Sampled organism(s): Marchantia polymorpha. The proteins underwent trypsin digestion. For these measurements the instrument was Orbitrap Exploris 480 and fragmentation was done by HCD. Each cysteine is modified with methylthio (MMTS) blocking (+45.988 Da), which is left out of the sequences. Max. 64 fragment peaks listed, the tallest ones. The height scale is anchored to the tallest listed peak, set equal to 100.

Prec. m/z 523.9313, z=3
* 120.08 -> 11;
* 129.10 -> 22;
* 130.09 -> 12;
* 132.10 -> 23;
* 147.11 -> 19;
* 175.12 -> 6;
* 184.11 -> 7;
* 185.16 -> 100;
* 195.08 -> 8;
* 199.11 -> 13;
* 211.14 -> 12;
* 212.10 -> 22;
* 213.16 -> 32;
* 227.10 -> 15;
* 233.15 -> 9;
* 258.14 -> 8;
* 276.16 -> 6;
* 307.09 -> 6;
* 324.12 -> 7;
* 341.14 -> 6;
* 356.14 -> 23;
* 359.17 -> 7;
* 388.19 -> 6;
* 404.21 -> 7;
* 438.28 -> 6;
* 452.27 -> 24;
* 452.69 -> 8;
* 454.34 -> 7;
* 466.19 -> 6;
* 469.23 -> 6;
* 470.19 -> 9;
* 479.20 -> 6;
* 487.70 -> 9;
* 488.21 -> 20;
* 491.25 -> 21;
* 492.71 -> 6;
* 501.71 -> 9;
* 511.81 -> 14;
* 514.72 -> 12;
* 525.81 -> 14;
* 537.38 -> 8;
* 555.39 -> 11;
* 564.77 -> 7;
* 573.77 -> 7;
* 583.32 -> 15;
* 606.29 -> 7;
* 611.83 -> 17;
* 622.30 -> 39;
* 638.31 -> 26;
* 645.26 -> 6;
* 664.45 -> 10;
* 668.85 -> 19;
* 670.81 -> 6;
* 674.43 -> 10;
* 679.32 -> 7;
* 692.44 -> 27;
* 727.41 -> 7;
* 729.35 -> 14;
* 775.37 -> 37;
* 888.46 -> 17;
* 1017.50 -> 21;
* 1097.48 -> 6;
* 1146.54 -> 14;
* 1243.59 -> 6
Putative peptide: LVNPEEIHFSGAEK, probability 0.90
Elemental formula: C70H108N18O23; Mass error: -7.3 ppm; Cleavages seen: 11 of 13; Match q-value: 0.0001; Precursor neutral mass: 1568.772 Da; Residues whose order the peaks leave open: L1-V2, G11-A12
Fragment annotation: imm F 120.08; y1-H2O 129.10; y1-NH3 130.09; y1 147.11; int. NP-CO 184.11; a2 185.16; int. PE-CO 199.11; int. NP 212.10; b2 213.16; int. PE 227.10; y2-H2O 258.14; y2 276.16; int. NPE 341.14; int. PEE 356.14; y7^2+ 388.19; y4 404.21; int. PEEI 469.23; int. NPEE 470.19; y5 491.25; y10-H2O^2+ 564.77; y10^2+ 573.77; int. PEEIH 606.29; y11^2+ 622.30; y6 638.31; y12-NH3^2+ 670.81; y12^2+ 679.32; y7 775.37; y8 888.46; y9 1017.50; y10 1146.54; y11 1243.59